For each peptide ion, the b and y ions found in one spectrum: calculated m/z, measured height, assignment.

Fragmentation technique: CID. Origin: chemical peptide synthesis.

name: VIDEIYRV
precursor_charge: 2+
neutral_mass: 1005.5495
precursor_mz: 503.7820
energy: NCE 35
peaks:
- 213.16 → 26 (b2)
- 274.19 → 8 (y2)
- 328.19 → 8 (b3)
- 397.71 → 2 (y6++)
- 437.25 → 35 (y3)
- 445.24 → 46 (b7++)
- 454.25 → 3 (y7++)
- 457.23 → 13 (b4)
- 550.33 → 15 (y4)
- 570.31 → 14 (b5)
- 679.38 → 11 (y5)
- 733.38 → 4 (b6)
- 794.40 → 100 (y6)
- 889.48 → 8 (b7)
- 907.49 → 3 (y7)

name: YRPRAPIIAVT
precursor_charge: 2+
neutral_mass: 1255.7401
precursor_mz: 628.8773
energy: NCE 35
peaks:
- 219.13 → 1 (y2)
- 320.17 → 17 (b2)
- 371.21 → 1 (b6++)
- 427.75 → 8 (b7++)
- 484.30 → 18 (b8++)
- 519.81 → 100 (b9++)
- 547.35 → 5 (y10++)
- 569.35 → 81 (b10++)
- 573.33 → 5 (b4)
- 613.39 → 1 (y6)
- 644.36 → 2 (b5)
- 854.50 → 1 (b7)
- 937.58 → 41 (y9)
- 967.58 → 1 (b8)
- 1038.62 → 6 (b9)

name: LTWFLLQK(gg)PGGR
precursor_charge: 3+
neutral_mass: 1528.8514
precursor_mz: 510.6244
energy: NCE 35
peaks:
- 193.61 → 6 (y4++)
- 215.14 → 14 (b2)
- 289.16 → 3 (y3)
- 314.68 → 13 (y5++)
- 378.71 → 9 (y6++)
- 386.21 → 60 (y4)
- 401.22 → 2 (b3)
- 435.25 → 24 (y7++)
- 491.79 → 26 (y8++)
- 548.29 → 4 (b4)
- 565.33 → 22 (y9++)
- 572.83 → 21 (b8++)
- 628.35 → 7 (y5)
- 649.87 → 3 (b10++)
- 658.37 → 100 (y10++)
- 661.37 → 8 (b5)
- 708.89 → 13 (y11++)
- 756.41 → 7 (y6)
- 774.45 → 5 (b6)
- 869.50 → 2 (y7)
- 902.51 → 3 (b7)
- 1144.65 → 1 (b8)

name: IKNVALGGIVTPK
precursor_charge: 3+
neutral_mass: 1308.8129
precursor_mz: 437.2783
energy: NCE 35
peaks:
- 147.11 → 2 (y1)
- 222.64 → 3 (y4++)
- 228.15 → 6 (b4++)
- 244.17 → 12 (y2)
- 279.19 → 13 (y5++)
- 307.70 → 21 (y6++)
- 320.21 → 16 (b6++)
- 336.21 → 33 (y7++)
- 345.21 → 30 (y3)
- 348.72 → 10 (b7++)
- 356.23 → 5 (b3)
- 377.23 → 19 (b8++)
- 392.75 → 13 (y8++)
- 428.27 → 13 (y9++)
- 444.28 → 100 (y4)
- 455.30 → 3 (b4)
- 477.80 → 6 (y10++)
- 483.31 → 30 (b10++)
- 526.33 → 16 (b5)
- 533.83 → 12 (b11++)
- 534.82 → 7 (y11++)
- 557.37 → 19 (y5)
- 582.36 → 3 (b12++)
- 598.87 → 5 (y12++)
- 614.39 → 12 (y6)
- 639.42 → 35 (b6)
- 671.41 → 22 (y7)
- 696.44 → 14 (b7)
- 753.46 → 53 (b8)
- 866.55 → 6 (b9)

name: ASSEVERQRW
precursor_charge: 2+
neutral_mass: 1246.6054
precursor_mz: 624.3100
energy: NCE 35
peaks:
- 205.10 → 3 (y1)
- 361.20 → 6 (y2)
- 375.15 → 5 (b4)
- 387.70 → 2 (y5++)
- 437.24 → 38 (y6++)
- 444.21 → 2 (b8++)
- 474.22 → 5 (b5)
- 489.26 → 19 (y3)
- 501.76 → 6 (y7++)
- 522.27 → 100 (b9++)
- 545.28 → 12 (y8++)
- 588.79 → 7 (y9++)
- 603.26 → 14 (b6)
- 645.36 → 16 (y4)
- 759.36 → 14 (b7)
- 774.40 → 2 (y5)
- 887.42 → 9 (b8)
- 1002.51 → 1 (y7)
- 1043.52 → 2 (b9)

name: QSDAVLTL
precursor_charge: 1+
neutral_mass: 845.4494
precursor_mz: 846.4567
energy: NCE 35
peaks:
- 331.12 → 5 (b3)
- 346.23 → 2 (y3)
- 402.16 → 9 (b4)
- 445.30 → 2 (y4)
- 501.23 → 51 (b5)
- 516.34 → 2 (y5)
- 614.31 → 87 (b6)
- 631.37 → 3 (y6)
- 715.36 → 100 (b7)

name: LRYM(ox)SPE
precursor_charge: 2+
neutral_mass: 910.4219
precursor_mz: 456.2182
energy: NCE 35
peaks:
- 245.11 → 85 (y2)
- 270.19 → 12 (b2)
- 332.15 → 38 (y3)
- 382.69 → 27 (b6++)
- 399.68 → 10 (y6++)
- 433.26 → 12 (b3)
- 580.29 → 43 (b4)
- 642.24 → 10 (y5)
- 667.32 → 100 (b5)

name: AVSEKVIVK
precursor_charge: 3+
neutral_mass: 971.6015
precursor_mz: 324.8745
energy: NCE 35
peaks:
- 171.11 → 10 (b2)
- 359.27 → 1 (y3)
- 401.76 → 100 (y7++)
- 451.29 → 5 (y8++)

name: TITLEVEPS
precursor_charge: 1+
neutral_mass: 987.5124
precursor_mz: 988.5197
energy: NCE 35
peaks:
- 558.31 → 6 (b5)
- 560.26 → 2 (y5)
- 657.38 → 17 (b6)
- 673.34 → 11 (y6)
- 774.39 → 5 (y7)
- 786.42 → 100 (b7)
- 883.48 → 58 (b8)

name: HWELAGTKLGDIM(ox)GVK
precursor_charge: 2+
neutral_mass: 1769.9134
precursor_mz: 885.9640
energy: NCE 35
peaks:
- 303.20 → 12 (y3)
- 324.15 → 64 (b2)
- 450.24 → 9 (y4)
- 453.19 → 21 (b3)
- 539.30 → 6 (y10++)
- 547.29 → 6 (b10++)
- 563.32 → 85 (y5)
- 566.27 → 48 (b4)
- 603.33 → 6 (y12++)
- 604.81 → 12 (b11++)
- 637.31 → 64 (b5)
- 659.87 → 9 (y13++)
- 661.35 → 12 (b12++)
- 678.35 → 18 (y6)
- 694.33 → 30 (b6)
- 724.39 → 30 (y14++)
- 734.87 → 6 (b13++)
- 735.37 → 55 (y7)
- 763.38 → 21 (b14++)
- 795.38 → 36 (b7)
- 812.91 → 48 (b15++)
- 817.43 → 100 (y15++)
- 848.45 → 42 (y8)
- 923.47 → 27 (b8)
- 976.55 → 33 (y9)
- 1036.56 → 33 (b9)
- 1077.60 → 18 (y10)
- 1093.58 → 15 (b10)
- 1134.62 → 64 (y11)
- 1205.66 → 42 (y12)
- 1208.61 → 88 (b11)
- 1318.74 → 48 (y13)
- 1321.69 → 15 (b12)
- 1447.78 → 45 (y14)
- 1468.73 → 9 (b13)

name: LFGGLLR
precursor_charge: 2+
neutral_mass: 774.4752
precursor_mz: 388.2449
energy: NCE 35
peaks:
- 175.12 → 1 (y1)
- 261.16 → 58 (b2)
- 288.20 → 3 (y2)
- 318.18 → 4 (b3)
- 331.70 → 4 (y6++)
- 401.29 → 2 (y3)
- 458.31 → 5 (y4)
- 488.29 → 2 (b5)
- 515.33 → 100 (y5)
- 601.37 → 1 (b6)
- 662.40 → 12 (y6)

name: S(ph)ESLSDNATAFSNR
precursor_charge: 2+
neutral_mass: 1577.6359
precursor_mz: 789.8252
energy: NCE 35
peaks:
- 289.16 → 8 (y2)
- 297.05 → 7 (b2)
- 376.19 → 69 (y3)
- 384.08 → 12 (b3)
- 497.16 → 7 (b4)
- 498.23 → 2 (y9++)
- 523.26 → 100 (y4)
- 541.75 → 4 (y10++)
- 584.20 → 11 (b5)
- 594.30 → 68 (y5)
- 598.29 → 5 (y11++)
- 641.80 → 29 (y12++)
- 695.35 → 99 (y6)
- 699.22 → 7 (b6)
- 706.33 → 2 (y13++)
- 766.38 → 27 (y7)
- 813.27 → 4 (b7)
- 880.43 → 25 (y8)
- 884.30 → 13 (b8)
- 985.35 → 7 (b9)
- 995.45 → 25 (y9)
- 1056.39 → 7 (b10)
- 1082.49 → 93 (y10)
- 1195.57 → 17 (y11)
- 1203.46 → 12 (b11)
- 1282.60 → 6 (y12)
- 1290.49 → 2 (b12)
- 1404.53 → 3 (b13)

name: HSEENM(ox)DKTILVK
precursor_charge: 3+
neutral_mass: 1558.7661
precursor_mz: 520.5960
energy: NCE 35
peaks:
- 225.10 → 29 (b2)
- 246.18 → 14 (y2)
- 351.25 → 19 (y6++)
- 354.14 → 5 (b3)
- 359.27 → 10 (y3)
- 372.63 → 10 (b6++)
- 408.76 → 10 (y7++)
- 472.35 → 14 (y4)
- 482.28 → 10 (y8++)
- 483.18 → 38 (b4)
- 539.30 → 48 (y9++)
- 573.40 → 38 (y5)
- 597.23 → 14 (b5)
- 601.26 → 29 (b10++)
- 603.82 → 24 (y10++)
- 657.80 → 24 (b11++)
- 668.34 → 43 (y11++)
- 701.49 → 14 (y6)
- 707.34 → 57 (b12++)
- 711.86 → 100 (y12++)
- 744.26 → 10 (b6)
- 816.52 → 14 (y7)
- 859.29 → 19 (b7)

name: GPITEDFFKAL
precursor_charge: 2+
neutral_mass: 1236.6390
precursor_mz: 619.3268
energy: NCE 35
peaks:
- 203.14 → 9 (y2)
- 268.17 → 4 (b3)
- 313.19 → 1 (y5++)
- 331.23 → 10 (y3)
- 369.21 → 4 (b4)
- 370.70 → 2 (y6++)
- 435.22 → 2 (y7++)
- 478.30 → 10 (y4)
- 485.75 → 3 (y8++)
- 498.26 → 9 (b5)
- 518.26 → 8 (b9++)
- 542.29 → 7 (y9++)
- 553.78 → 28 (b10++)
- 590.82 → 100 (y10++)
- 613.28 → 2 (b6)
- 625.37 → 4 (y5)
- 740.40 → 21 (y6)
- 760.35 → 10 (b7)
- 869.44 → 13 (y7)
- 907.42 → 25 (b8)
- 970.49 → 34 (y8)
- 1035.51 → 43 (b9)
- 1083.57 → 4 (y9)
- 1106.55 → 16 (b10)